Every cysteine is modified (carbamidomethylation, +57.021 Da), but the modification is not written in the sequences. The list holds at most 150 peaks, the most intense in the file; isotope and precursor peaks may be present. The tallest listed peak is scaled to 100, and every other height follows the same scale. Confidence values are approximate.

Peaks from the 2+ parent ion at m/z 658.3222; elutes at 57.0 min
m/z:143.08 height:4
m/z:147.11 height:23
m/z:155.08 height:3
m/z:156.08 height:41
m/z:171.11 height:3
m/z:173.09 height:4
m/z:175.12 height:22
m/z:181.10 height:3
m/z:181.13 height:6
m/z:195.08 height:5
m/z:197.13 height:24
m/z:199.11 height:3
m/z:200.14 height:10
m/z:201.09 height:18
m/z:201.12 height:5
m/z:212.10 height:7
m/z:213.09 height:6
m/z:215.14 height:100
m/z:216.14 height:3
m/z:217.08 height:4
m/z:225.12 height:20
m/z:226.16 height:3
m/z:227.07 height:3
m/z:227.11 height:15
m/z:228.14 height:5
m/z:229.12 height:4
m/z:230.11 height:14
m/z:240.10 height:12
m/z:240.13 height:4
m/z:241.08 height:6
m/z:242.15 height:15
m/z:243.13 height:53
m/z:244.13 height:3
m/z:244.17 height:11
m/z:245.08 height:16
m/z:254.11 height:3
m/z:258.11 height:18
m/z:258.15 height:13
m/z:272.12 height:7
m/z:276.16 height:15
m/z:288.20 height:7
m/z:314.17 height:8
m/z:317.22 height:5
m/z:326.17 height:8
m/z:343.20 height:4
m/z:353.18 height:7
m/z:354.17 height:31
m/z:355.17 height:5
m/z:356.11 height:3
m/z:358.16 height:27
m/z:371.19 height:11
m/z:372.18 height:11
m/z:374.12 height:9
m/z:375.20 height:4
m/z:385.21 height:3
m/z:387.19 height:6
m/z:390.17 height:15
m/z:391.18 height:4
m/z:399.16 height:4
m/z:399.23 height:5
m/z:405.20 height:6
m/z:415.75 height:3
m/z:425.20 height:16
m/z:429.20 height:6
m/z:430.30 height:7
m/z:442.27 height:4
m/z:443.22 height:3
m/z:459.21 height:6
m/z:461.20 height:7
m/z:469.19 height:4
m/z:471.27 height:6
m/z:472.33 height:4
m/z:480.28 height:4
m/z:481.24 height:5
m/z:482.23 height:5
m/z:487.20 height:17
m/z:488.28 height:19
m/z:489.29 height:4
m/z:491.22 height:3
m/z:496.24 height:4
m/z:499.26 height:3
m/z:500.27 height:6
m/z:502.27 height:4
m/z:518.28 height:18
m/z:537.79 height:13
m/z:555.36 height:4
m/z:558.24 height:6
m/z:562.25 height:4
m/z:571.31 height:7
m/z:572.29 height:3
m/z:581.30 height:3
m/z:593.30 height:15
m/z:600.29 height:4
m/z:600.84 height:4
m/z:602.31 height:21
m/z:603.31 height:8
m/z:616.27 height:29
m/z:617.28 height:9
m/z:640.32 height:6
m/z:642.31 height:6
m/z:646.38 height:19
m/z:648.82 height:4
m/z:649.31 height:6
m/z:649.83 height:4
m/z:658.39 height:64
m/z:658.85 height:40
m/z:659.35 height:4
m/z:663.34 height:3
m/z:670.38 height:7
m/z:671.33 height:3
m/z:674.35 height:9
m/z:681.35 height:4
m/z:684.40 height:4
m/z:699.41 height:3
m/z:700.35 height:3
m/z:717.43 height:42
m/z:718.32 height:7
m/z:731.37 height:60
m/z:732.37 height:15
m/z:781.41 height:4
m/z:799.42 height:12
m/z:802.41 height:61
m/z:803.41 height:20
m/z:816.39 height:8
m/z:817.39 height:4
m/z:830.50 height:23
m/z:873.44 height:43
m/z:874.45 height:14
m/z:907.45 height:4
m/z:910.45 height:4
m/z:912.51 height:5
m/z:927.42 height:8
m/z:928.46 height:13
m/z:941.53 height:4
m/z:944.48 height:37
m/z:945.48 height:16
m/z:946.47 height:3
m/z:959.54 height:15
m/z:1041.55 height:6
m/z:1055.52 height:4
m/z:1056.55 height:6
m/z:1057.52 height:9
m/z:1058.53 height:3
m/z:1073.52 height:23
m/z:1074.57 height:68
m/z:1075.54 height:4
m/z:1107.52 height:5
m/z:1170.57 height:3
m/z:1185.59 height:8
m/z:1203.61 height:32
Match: ELEAAAGADLAER
ID confidence: fairly high
Mods: none | Precursor error: -8.9 ppm | Explained intensity: 35% | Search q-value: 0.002 | Taxon: Bombyx mori | Residues the ladder does not order: E1-L2, A8-D9, A11-E12
Peaks accounted for: 215.14: a2; 802.41: y8; 731.37: y7; 243.13: b2; 873.44: y9; 944.48: y10; 354.17: b3-H2O; 1073.52: y11; 175.12: y1; 225.12: b2-H2O; 803.41: y8+i; 488.28: y4; 945.48: y10+i; 425.20: b4-H2O; 732.37: y7+i; 874.45: y9+i; 372.18: b3; 674.35: y6; 314.17: int. LEA; 272.12: int. EAA; 642.31: b7; 429.20: int. DLAE; 355.17: b3-H2O+i; 496.24: b5-H2O; 375.20: y3; 1055.52: y11-H2O; 489.29: y4+i; 443.22: b4; 254.11: int. EAA-H2O; 385.21: int. LEAA; 216.14: a2+i

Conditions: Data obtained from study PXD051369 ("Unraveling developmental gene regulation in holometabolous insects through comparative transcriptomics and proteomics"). Species sampled: Bombyx mori. Experimental condition: material: whole animal; time: pupa, day 3 post-pupation; stage: pupa. Digest: trypsin. The instrument was Orbitrap Exploris 480, and the fragmentation method was HCD.